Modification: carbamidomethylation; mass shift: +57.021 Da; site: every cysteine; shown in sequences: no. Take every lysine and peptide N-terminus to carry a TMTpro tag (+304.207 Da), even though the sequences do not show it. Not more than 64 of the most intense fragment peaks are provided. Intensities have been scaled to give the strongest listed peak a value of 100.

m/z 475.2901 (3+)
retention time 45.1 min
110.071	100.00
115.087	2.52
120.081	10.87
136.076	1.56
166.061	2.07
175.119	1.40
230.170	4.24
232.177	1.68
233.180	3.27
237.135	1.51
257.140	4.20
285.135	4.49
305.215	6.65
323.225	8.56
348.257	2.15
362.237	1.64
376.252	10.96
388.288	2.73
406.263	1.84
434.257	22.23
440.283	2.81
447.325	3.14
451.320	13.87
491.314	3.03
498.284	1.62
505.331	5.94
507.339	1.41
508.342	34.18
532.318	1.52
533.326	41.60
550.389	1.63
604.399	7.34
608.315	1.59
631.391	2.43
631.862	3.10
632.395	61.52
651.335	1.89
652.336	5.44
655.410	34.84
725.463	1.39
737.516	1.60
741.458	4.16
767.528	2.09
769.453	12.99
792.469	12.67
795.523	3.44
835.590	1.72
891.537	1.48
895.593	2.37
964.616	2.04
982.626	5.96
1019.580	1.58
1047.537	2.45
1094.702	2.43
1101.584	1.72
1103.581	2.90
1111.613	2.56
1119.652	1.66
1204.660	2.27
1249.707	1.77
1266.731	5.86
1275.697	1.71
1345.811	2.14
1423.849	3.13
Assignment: EVVHFGK (confidence 0.99)
Modifications: only the fixed ones
Chemical formula: C54[13C]14H108N12[15N]4O16
Matched intensity: 77%
Backbone bonds with an ion: 6 of 6
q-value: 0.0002
Protein match: Reelin (Reln, P58751)
Organism: Rattus norvegicus
Order taken from the database: none
Labelled peaks:
110.07 → Imm-H
120.08 → Imm-F
237.14 → internal VH
257.14 → internal HF-CO
285.14 → internal HF
305.22 → cleaved tag
406.26 → a1
434.26 → b1
451.32 → y1
491.31 → y2-NH3
505.33 → a2
508.34 → y2
533.33 → b2
604.40 → a3
632.40 → b3
655.41 → y3
741.46 → a4
769.45 → b4
792.47 → y4
891.54 → y5
1423.85 → prec

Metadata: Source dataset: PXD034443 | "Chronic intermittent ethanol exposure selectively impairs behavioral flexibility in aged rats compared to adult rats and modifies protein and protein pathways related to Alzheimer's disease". The sample was sourced from Rattus norvegicus. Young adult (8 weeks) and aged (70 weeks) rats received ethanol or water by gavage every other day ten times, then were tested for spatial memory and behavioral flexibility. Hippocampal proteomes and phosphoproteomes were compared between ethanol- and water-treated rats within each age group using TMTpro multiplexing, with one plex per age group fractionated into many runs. The enzyme used for digestion was trypsin. The experiment used Q Exactive HF as its mass spectrometer.